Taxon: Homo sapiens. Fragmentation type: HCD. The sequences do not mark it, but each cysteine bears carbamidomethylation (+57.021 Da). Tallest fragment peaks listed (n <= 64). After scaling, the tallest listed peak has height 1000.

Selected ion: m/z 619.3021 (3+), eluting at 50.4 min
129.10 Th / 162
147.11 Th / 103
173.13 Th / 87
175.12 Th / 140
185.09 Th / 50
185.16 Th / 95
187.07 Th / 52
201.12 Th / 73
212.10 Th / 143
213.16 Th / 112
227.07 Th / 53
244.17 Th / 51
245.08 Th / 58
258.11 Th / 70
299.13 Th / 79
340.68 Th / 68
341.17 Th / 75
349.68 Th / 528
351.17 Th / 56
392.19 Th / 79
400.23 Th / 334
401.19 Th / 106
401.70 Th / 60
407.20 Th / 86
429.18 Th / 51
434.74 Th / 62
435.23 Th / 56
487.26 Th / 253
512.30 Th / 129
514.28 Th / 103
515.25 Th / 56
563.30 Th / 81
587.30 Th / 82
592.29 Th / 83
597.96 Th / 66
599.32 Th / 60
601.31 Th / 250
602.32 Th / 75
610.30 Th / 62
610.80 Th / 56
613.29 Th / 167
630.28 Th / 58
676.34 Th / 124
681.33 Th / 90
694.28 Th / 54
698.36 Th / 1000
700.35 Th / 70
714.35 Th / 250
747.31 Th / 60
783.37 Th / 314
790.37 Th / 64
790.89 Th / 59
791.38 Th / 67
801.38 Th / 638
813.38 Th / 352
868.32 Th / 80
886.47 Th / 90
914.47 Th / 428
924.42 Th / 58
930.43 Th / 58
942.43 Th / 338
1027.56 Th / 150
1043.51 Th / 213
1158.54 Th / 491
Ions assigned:
- y1, 175.12
- y4, 400.23
- y5, 487.26
- y6, 601.31
- y7, 698.36
- y7++, 349.68
- y8, 813.38
- y8++, 407.20
- y9, 942.43
- b4, 512.30
- b5, 599.32
- b6, 714.35
- b7, 801.38
- b7++, 401.19
- b8, 914.47
- b9, 1043.51
- b10, 1158.54
- y7-NH3, 681.33
- y7-H2O++, 340.68
- y7-NH3++, 341.17
- y9-H2O, 924.42
- b7-H2O, 783.37
- b7-H2O++, 392.19
- a8, 886.47
- parent-H2O+++, 613.29
- internal-SI-CO, 173.13
- internal-SP, 185.09
- internal-SI, 201.12
- internal-PN, 212.10
- internal-ED-H2O, 227.07
- internal-ED, 245.08
- internal-PNS, 299.13
Leading candidate: RLNQSDSIEDPNSPAGR
ID confidence: 99%
Theoretical neutral mass: 1854.8820 Da
Precursor error: +1.3 ppm
Matched intensity: 74%
Cleavages seen: 11 of 16
Species: Homo sapiens
Order not shown by the fragments: R1-Q4, P14-G16